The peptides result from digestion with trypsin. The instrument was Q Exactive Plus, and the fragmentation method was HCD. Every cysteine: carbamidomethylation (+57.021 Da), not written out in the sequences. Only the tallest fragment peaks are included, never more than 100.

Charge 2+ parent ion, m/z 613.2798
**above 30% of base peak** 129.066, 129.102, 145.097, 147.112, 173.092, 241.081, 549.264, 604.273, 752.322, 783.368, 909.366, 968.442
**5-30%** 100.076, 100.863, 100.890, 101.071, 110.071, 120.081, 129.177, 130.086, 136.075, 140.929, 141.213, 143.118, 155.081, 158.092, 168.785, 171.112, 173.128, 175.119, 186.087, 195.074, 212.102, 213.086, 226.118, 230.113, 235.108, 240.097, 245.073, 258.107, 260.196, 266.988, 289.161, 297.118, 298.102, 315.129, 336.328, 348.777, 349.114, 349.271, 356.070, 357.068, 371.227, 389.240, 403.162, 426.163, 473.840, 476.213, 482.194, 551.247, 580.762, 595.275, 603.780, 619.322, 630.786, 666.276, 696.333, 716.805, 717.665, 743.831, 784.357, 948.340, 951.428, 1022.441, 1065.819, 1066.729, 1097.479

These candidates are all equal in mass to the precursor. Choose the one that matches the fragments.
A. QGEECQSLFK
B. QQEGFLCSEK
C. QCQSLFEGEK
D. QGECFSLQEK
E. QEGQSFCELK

E - QEGQSFCELK. b and y ions with a match: 4 for A, 3 for B, 2 for C, 4 for D and 10 for E.

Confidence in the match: confident, 99%
Explained peaks:
m/z 101.071: a1+
m/z 120.081: imm. F
m/z 129.102: y1-H2O+
m/z 130.086: y1-NH3+
m/z 147.112: y1+
m/z 158.092: int GQ-CO
m/z 186.087: int GQ
m/z 230.113: a2+
m/z 235.108: int SF
m/z 240.097: b2-H2O+
m/z 241.081: b2-NH3+
m/z 258.107: b2+
m/z 260.196: y2+
m/z 297.118: b3-H2O+
m/z 298.102: b3-NH3+
m/z 315.129: b3+
m/z 371.227: y3-H2O+
m/z 389.240: y3+
m/z 403.162: int CEL
m/z 426.163: b4-NH3+
m/z 476.213: y8-NH3++
m/z 549.264: y4+
m/z 604.273: parent-H2O++
m/z 696.333: y5+
m/z 783.368: y6+
m/z 948.340: b8-H2O+
m/z 951.428: y8-NH3+
m/z 968.442: y8+
m/z 1097.479: y9+